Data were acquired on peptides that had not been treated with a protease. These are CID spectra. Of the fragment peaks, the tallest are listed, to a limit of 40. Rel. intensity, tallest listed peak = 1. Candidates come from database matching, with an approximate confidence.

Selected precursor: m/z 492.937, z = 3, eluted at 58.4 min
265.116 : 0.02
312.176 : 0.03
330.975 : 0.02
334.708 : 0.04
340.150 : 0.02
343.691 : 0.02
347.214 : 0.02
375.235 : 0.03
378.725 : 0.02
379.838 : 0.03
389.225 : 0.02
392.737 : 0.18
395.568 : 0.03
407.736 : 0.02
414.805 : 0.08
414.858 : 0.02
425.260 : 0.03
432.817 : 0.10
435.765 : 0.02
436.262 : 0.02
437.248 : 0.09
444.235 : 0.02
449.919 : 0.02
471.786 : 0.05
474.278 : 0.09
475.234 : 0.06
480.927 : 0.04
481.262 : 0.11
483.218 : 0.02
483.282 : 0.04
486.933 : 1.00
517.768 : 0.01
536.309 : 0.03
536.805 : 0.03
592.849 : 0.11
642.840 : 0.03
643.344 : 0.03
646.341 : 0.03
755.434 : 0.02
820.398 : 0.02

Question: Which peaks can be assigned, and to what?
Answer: 312.176 [y2] | 425.260 [y3] | 343.691 [y5^2] | 407.736 [y6^2] | 471.786 [y7^2] | 536.309 [y8^2] | 592.849 [y9^2] | 395.568 [y9^3] | 449.919 [y10^3] | 444.235 [b7-18^2] | 517.768 [b8-18^2] | 642.840 [b10-18^2] | 643.344 [b10-17^2] | 265.116 [a2] | 486.933 [parent-18^3]

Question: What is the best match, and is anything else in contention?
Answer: EYLEKKNFIHR [99%]